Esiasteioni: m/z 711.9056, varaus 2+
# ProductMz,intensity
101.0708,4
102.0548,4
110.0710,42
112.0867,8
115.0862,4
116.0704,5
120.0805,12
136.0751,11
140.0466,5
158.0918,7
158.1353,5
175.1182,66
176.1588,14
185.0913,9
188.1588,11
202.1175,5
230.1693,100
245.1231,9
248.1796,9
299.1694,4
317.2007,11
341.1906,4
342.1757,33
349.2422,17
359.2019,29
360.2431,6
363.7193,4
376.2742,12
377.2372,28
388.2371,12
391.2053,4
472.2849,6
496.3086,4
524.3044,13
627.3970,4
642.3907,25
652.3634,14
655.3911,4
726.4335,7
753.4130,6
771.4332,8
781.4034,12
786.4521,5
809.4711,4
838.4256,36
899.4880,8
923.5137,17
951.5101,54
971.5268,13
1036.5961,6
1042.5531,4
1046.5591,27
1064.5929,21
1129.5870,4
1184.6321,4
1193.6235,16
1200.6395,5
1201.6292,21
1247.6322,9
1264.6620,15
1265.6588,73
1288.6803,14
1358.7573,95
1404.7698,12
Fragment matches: 101.0708 = imm Q, 102.0548 = imm E, 112.0867 = imm R-NH3, 120.0805 = imm F, 158.0918 = y(1)-NH3+, 175.1182 = y(1)+, 185.0913 = int PS, 230.1693 = cleaved tag, 245.1231 = y(2)-NH3+, 341.1906 = y(3)-H2O+, 342.1757 = y(3)-NH3+, 349.2422 = a(1)+, 359.2019 = y(3)+, 377.2372 = b(1)+, 472.2849 = y(4)+, 496.3086 = a(2)+, 524.3044 = b(2)+, 642.3907 = y(6)+, 652.3634 = b(3)+, 753.4130 = a(4)+, 771.4332 = y(7)+, 781.4034 = b(4)+, 838.4256 = b(5)+, 899.4880 = y(8)+, 923.5137 = a(6)+, 951.5101 = b(6)+, 1036.5961 = a(7)+, 1046.5591 = y(9)+, 1064.5929 = b(7)+
Interpretation: (tmt)-FFQEGLIPSR - 90%
Molecular formula: C64[13C]4H104N15[15N]O17
Calculated monoisotopic mass: 1421.7870 Da
Bond coverage: 8 of 9
Source protein: gamma-glutamylcyclotransferase (NEMVEDRAFT_v1g200847, A7RR27)
Neutral mass: 1421.797 Da
Stretches of unproven order: P8-S9

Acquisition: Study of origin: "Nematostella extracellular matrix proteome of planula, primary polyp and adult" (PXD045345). Sample organism: Nematostella vectensis. Experimental condition: material: decellularized mesoglea (extracellular matrix). Proteins were subjected to digestion with trypsin. Instrument for these spectra: Q Exactive.